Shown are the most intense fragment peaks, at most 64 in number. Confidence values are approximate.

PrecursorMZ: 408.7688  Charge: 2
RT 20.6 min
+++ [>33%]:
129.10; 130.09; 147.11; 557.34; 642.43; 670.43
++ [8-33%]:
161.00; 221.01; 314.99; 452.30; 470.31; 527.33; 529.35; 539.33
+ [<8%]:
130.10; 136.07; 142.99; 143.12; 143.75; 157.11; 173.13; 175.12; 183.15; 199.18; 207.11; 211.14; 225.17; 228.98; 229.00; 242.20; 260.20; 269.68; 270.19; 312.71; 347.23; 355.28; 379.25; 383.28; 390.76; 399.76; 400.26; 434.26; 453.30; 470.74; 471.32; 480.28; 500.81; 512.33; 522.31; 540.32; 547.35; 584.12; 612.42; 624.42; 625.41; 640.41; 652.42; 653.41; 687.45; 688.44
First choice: RIISSIK, probability 98%
Mods: none
Molecular formula: C36H69N11O10
Monoisotopic mass: 815.5229 Da
Precursor error: +0.2 ppm
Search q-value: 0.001
Measured neutral mass: 815.523 Da
Cleavage: one end was not made by the enzyme
Order taken from the database: R1-I2
Peak labels:
557.34,b5
642.43,a6
147.11,y1
130.09,y1-NH3
129.10,y1-H2O
670.43,b6
539.33,b5-H2O
529.35,a5
452.30,b4-H2O
470.31,b4
400.26,prec-NH3++
399.76,prec-H2O++
260.20,y2
383.28,b3
434.26,y4
652.42,b6-H2O
347.23,y3
242.20,a2
547.35,y5
270.19,b2
355.28,a3

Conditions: Recorded for this sample: organism: Metallosphaera javensis; material: whole cells; treatment: none (host monoculture). Enzymatic digestion was performed using trypsin. Run on Orbitrap Exploris 480, fragmented with HCD.